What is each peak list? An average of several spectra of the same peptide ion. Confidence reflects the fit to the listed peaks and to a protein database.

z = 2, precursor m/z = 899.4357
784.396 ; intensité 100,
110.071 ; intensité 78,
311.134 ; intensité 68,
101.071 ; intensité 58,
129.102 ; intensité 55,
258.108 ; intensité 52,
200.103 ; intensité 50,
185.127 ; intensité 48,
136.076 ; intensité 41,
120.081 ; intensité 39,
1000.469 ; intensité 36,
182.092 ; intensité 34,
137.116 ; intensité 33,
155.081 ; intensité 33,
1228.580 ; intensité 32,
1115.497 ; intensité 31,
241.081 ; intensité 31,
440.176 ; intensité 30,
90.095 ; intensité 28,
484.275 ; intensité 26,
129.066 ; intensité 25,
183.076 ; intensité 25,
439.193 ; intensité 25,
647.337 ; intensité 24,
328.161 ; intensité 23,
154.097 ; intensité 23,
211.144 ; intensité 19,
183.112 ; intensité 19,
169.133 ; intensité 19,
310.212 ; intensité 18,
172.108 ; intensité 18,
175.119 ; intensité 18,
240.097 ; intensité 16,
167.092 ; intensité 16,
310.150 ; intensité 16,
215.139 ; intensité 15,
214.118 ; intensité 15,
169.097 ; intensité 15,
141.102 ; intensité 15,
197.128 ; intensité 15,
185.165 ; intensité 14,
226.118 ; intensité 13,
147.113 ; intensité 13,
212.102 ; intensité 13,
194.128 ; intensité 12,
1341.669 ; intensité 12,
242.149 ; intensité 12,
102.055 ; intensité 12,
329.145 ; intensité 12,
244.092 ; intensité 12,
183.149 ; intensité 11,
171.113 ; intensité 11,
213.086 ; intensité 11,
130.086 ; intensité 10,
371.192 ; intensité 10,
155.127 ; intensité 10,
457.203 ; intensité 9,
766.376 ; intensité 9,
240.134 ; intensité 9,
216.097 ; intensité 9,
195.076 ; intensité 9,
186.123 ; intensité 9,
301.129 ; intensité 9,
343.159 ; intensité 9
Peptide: QAQEILDTDHYGLER(+10)
Confidence: firm
Elemental formula: C70[13C]6H118N18[15N]4O28
Matched intensity: 59%
Cleavages seen: 10 of 14
Protein match: Lon protease (lon, P0A9M0)
Species: Escherichia coli
Residues the ladder does not order: Q1-A2, T8-D9, G12-E14
Labelled peaks: [(101.071, "a1"), (102.055, "E immonium"), (110.071, "H immonium"), (136.076, "Y immonium"), (171.113, "int GL"), (172.108, "a2"), (182.092, "b2-H2O"), (183.076, "b2-NH3"), (185.127, "y1"), (200.103, "b2"), (240.097, "int QE-H2O"), (258.108, "int QE"), (301.129, "int HY"), (310.150, "b3-H2O"), (311.134, "b3-NH3"), (328.161, "b3"), (329.145, "int AQE"), (371.192, "int QEI"), (439.193, "b4-H2O"), (440.176, "b4-NH3"), (457.203, "b4"), (484.275, "y4"), (647.337, "y5"), (784.396, "y6"), (1000.469, "y8"), (1115.497, "y9"), (1228.580, "y10"), (1341.669, "y11")]

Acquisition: Sample: Escherichia coli. Dissociation method: HCD.